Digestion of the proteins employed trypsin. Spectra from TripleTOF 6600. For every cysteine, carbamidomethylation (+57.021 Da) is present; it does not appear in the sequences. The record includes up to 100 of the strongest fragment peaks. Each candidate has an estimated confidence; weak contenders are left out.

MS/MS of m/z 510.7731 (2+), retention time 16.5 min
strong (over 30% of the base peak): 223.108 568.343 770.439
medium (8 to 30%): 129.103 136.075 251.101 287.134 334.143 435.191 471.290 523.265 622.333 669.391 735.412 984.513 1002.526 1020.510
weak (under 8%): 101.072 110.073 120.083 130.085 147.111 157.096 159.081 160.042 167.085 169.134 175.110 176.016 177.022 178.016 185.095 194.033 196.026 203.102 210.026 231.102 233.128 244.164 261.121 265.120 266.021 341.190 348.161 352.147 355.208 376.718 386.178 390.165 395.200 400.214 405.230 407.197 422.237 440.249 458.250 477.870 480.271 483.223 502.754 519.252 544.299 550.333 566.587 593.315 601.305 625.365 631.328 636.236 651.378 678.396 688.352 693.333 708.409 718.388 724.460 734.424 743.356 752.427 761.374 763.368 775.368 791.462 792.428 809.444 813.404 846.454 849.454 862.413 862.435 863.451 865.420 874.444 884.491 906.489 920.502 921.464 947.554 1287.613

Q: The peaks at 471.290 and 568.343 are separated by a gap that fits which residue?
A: It works out to 97.053, which fits proline (P) (residue mass 97.053).

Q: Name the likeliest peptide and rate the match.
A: SYTTPPNLK
Est. probability: 99%
Could also be: none in contention

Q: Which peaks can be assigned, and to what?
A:
568.34	y5
770.44	y7
223.11	a2
251.10	b2
669.39	y6
435.19	b4-H2O
136.08	imm. Y
471.29	y4
129.10	y1-H2O
334.14	b3-H2O
352.15	b3
147.11	y1
458.25	y8-H2O 2+
203.10	internal TT
422.24	internal PPNL
130.09	y1-NH3
752.43	y7-H2O
376.72	y7-H2O 2+
651.38	y6-H2O

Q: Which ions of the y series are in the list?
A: y1, y4, y5, y6 and y7.

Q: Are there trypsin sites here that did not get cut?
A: Missed cleavages: none.

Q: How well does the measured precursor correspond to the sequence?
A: The calculated m/z is 510.7717, so the error is +2.8 ppm.

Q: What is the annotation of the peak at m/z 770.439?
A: It is y7 at m/z 770.439: the last 7 residues (TTPPNLK), charge 1+.